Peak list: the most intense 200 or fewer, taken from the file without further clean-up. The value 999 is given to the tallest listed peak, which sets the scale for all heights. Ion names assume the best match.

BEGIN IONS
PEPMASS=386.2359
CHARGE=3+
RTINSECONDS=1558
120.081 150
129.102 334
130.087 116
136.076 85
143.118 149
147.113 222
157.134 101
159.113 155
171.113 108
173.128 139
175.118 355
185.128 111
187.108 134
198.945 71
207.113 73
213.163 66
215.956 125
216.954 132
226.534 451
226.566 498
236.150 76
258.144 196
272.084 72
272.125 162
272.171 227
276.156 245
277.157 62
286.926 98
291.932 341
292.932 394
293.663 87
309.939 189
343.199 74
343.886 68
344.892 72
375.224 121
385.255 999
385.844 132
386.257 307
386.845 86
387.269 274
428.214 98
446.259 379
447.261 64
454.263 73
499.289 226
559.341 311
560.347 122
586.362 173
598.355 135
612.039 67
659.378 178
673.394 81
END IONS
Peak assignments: y1-H2O = 129.10, y1-NH3 = 130.09, y1 = 147.11, y2-H2O = 258.14, DGV internal = 272.13, y8+++ = 272.17, y2 = 276.16, y2 13C = 277.16, b3 = 343.20, y3 = 375.22, y4 = 446.26, y4 13C = 447.26, b5 = 499.29, y5 = 559.34, y5 13C = 560.35, b6 = 598.36
Top candidate: VKDGVVLAVEK
Probability correct: 99%
Monoisotopic mass: 1155.6863 Da
Precursor mass error: -0.4 ppm
Explained intensity: 31%
Bond coverage: 7 of 10
Observed mass: 1155.686 Da
Order not shown by the fragments: V1-D3, G4-V5

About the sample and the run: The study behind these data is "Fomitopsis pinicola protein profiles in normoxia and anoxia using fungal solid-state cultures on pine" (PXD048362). Origin (species): Fomitopsis pinicola. Peptides were produced with trypsin as the protease. Instrument for these spectra: Orbitrap Exploris 480.